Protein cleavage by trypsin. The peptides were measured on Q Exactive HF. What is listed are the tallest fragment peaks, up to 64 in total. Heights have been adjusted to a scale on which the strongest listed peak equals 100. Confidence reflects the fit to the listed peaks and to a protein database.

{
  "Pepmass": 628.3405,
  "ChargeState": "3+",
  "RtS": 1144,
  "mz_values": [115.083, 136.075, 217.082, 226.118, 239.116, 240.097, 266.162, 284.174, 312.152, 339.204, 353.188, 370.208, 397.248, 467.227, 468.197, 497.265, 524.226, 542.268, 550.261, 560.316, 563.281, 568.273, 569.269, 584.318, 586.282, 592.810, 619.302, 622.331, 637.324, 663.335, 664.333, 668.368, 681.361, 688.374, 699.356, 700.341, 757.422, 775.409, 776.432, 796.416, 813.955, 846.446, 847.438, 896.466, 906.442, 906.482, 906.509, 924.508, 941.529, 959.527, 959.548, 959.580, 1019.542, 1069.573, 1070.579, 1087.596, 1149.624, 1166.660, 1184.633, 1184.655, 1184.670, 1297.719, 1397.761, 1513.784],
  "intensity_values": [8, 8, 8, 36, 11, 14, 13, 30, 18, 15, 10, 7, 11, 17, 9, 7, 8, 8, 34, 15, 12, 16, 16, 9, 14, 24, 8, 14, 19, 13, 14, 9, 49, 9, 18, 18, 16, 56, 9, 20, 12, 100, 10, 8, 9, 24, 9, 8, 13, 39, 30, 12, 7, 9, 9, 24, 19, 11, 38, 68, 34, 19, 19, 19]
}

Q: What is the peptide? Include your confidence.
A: QQIDTLPQIASQYLHK, high, 99%

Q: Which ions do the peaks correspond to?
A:
284.174	y2
397.248	y3
560.316	y4
688.374	y5
775.409	y6
846.446	y7
959.527	y8
1087.596	y9
1184.633	y10
1297.719	y11
1513.784	y13
813.955	y14^2+
370.208	b3
586.282	b5
699.356	b6
796.416	b7
266.162	y2-H2O
941.529	y8-H2O
1069.573	y9-H2O
1070.579	y9-NH3
584.318	y10-NH3^2+
239.116	b2-H2O
240.097	b2-NH3
353.188	b3-NH3
467.227	b4-H2O
568.273	b5-H2O
681.361	b6-H2O
906.482	b8-H2O
1019.542	b9-H2O
622.331	p-H2O^3+
217.082	internal-DT
226.118	internal-PQ
339.204	internal-LPQ
542.268	internal-QYLH
136.075	imm Y

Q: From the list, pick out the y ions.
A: y2, y3, y4, y5, y6, y7, y8, y9, y10, y11, y13 and y14.